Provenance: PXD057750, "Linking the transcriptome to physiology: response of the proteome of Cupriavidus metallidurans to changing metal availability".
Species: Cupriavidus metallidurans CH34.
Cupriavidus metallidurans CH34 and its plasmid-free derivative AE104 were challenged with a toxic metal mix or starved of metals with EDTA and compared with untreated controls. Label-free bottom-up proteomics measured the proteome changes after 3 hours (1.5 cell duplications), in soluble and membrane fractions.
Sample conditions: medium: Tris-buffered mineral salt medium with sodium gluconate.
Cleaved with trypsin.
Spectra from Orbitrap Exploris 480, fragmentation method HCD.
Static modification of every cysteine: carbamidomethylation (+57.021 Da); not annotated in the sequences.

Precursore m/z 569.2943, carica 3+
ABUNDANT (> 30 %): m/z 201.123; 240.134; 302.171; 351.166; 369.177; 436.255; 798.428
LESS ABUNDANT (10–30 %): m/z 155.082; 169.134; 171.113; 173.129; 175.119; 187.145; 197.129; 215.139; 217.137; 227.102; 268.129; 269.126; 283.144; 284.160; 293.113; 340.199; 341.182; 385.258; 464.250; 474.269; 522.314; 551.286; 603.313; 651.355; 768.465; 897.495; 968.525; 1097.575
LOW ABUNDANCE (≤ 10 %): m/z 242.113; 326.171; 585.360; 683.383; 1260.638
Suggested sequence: AVQFYEAVFEHPLR (confident, 99%)
Modified residues: none; Calculated monoisotopic mass: 1704.8624 Da; Precursor mass error: -0.8 ppm; Backbone bonds with an ion: 10 of 13; Organism: Cupriavidus metallidurans; Precursor neutral mass: 1704.861 Da
Fragment assignments: 171.11 is b2, 175.12 is y1, 385.26 is y3, 522.31 is y4, 651.36 is y5, 798.43 is y6, 897.50 is y7, 968.53 is y8, 1097.58 is y9, 1260.64 is y10